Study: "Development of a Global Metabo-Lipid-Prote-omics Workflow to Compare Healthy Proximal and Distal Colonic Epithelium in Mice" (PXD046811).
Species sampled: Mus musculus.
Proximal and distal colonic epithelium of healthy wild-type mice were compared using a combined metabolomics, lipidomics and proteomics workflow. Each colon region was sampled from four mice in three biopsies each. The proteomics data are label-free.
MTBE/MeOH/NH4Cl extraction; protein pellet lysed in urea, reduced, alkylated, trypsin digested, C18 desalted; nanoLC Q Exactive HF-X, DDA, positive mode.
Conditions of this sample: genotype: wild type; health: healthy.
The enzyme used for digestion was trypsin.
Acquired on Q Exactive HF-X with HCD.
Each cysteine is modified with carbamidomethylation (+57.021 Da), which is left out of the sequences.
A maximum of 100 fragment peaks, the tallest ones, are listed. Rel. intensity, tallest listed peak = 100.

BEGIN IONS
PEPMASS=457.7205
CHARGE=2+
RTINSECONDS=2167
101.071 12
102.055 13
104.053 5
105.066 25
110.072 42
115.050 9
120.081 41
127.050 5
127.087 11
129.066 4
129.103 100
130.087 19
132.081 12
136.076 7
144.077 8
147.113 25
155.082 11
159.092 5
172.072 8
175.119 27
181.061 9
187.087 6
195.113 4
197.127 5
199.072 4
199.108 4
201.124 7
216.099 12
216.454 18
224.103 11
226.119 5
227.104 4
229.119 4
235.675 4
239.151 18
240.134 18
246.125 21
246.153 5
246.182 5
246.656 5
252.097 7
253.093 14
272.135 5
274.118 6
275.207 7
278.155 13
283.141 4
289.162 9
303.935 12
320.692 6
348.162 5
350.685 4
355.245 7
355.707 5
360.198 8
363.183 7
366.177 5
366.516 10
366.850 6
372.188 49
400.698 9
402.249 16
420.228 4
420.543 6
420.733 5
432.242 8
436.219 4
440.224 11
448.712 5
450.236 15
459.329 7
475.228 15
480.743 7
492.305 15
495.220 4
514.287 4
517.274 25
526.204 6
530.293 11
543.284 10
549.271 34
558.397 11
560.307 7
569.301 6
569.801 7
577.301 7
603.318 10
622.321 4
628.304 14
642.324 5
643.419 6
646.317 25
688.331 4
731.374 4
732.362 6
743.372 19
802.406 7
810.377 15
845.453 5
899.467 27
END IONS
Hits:
- NGPEDLNR, near certain
Monoisotopic mass: 913.4254 Da; Error: +1.2 ppm; Cleavages seen: 7 of 7; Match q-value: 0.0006; From protein: Destrin (Dstn, Q9R0P5); Residues: 138-145; Protein's organism: Mus musculus; Measured neutral mass: 913.426 Da; Residues the ladder does not order: none
Assignments:
102.055	E immonium
144.077	a2
172.072	b2
175.119	y1
252.097	b3-NH3
272.135	y2-NH3
289.162	y2
363.183	y6-H2O²⁺
372.188	y6²⁺
400.698	y7²⁺
402.249	y3
448.712	precursor-H2O²⁺
517.274	y4
628.304	y5-H2O
646.317	y5
743.372	y6